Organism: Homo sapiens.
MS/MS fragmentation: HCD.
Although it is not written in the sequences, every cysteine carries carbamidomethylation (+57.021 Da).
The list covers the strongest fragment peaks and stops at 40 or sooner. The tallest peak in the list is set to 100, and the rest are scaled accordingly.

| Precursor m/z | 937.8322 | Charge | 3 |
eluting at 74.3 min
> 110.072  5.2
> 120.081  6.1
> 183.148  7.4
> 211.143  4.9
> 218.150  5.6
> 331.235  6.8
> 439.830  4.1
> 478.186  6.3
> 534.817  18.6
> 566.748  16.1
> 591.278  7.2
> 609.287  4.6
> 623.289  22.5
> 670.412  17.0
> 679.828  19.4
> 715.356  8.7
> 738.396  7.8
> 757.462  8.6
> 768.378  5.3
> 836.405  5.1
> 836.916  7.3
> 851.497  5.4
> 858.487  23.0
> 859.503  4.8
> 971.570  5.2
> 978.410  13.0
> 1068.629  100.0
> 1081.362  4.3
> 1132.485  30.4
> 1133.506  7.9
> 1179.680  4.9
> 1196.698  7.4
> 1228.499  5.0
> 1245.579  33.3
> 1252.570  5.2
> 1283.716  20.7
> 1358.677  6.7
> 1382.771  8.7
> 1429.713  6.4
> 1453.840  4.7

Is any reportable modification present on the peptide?
No reportable modification.

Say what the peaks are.
218.150 [y2] | 331.235 [y3] | 670.412 [y6] | 858.487 [y8] | 971.570 [y9] | 1068.629 [y10] | 534.817 [y10^2] | 1196.698 [y11] | 1283.716 [y12] | 1382.771 [y13] | 1453.840 [y14] | 478.186 [b5] | 591.278 [b6] | 978.410 [b10] | 1132.485 [b12] | 1245.579 [b13] | 1358.677 [b14] | 1429.713 [b15] | 1179.680 [y11-17] | 183.148 [int(PI-28)] | 211.143 [int(PI)] | 120.081 [Imm-F]

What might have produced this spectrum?
FGDSALSEGNPGILAVSQPITSPEILAK
Confidence: 99%
Competing matches: n/a